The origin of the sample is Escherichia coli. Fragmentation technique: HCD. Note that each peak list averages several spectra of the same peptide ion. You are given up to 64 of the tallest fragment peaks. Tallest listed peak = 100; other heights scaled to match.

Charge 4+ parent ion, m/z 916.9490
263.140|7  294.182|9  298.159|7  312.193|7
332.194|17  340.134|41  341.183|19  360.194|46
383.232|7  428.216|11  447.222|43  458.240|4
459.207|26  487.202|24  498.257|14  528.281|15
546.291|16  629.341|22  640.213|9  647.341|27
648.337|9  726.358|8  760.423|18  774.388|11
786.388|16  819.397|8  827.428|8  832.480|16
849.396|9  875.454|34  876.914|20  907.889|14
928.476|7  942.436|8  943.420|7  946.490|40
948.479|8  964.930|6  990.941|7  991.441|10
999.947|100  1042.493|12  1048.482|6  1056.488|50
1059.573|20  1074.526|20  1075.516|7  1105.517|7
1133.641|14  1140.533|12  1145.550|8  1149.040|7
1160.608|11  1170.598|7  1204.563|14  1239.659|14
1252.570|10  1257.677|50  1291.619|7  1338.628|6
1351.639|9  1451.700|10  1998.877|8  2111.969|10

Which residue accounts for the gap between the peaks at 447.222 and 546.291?
That is a gap of 99.069, so it matches valine (V) (residue mass 99.068).

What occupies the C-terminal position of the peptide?
Residue: lysine (K).

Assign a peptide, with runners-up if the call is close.
#1 LAWSYQTVHHDLWDMDLPAQPTLADITVN(+0.98)GQK [confident, 99%]

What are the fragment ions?
332.194: y3 +GQK
447.222: y4 +N(+0.98)
546.291: y5 +V
647.341: y6 +T
760.423: y7 +I
875.454: y8 +D
946.490: y9 +A
1059.573: y10 +L
1160.608: y11 +T
1257.677: y12 +P
629.341: y12++
458.240: b4
1338.628: b11
1451.700: b12 +L
726.358: b12++
819.397: b13++ +W
876.914: b14++ +D
942.436: b15++ +M
1998.877: b16 +D
999.947: b16++
2111.969: b17 +L
1056.488: b17++
1140.533: b19++ +PA
1204.563: b20++ +Q
928.476: y9-H2O
1239.659: y12-H2O
948.479: y18-NH3++
990.941: b16-H2O++
991.441: b16-NH3++
1351.639: b23-NH3++
294.182: PTL-H2O internal
312.193: PTL internal
383.232: PTLA internal
498.257: PTLAD internal
648.337: y6 13C

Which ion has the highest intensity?
Ion: b16++. m/z: 999.947. Corresponds to the first 16 residues (LAWSYQTVHHDLWDMD), charge 2+.